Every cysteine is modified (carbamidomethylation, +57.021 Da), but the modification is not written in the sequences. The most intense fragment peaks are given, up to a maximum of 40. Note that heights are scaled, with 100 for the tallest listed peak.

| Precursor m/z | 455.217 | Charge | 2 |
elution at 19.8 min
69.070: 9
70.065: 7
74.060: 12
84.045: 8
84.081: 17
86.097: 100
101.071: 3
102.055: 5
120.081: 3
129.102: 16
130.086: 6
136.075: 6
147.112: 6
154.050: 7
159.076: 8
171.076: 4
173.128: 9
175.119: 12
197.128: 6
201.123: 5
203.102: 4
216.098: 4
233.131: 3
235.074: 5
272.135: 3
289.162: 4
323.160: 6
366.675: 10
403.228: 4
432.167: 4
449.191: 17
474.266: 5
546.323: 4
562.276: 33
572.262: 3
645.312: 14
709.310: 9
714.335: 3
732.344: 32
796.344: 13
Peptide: ISM[+15.9949]LCNR - 0.99
Formula: C35H64N12O12S2
Cleavages seen: 6 of 6
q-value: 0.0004
Order not shown by the fragments: none
Fragment annotation: y1 at 175.119, y2 at 289.162, y3 at 449.191, y4 at 562.276, y5 at 709.310, y6 at 796.344, b2 at 201.123, y2-NH3 at 272.135, y3-NH3 at 432.167, y5-CH4SO at 645.312, y6-CH4SO at 732.344, a2 at 173.128, int SM[+15.9949] at 235.074, imm L/I at 86.097

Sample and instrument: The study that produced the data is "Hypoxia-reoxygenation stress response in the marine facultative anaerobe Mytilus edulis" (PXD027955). Species sampled: Mytilus edulis. Sample conditions: material: digestive gland mitochondria; extract: phosphoprotein enrichment; treatment: normoxic control. Enzyme used for proteolysis: trypsin. Measured on Q Exactive.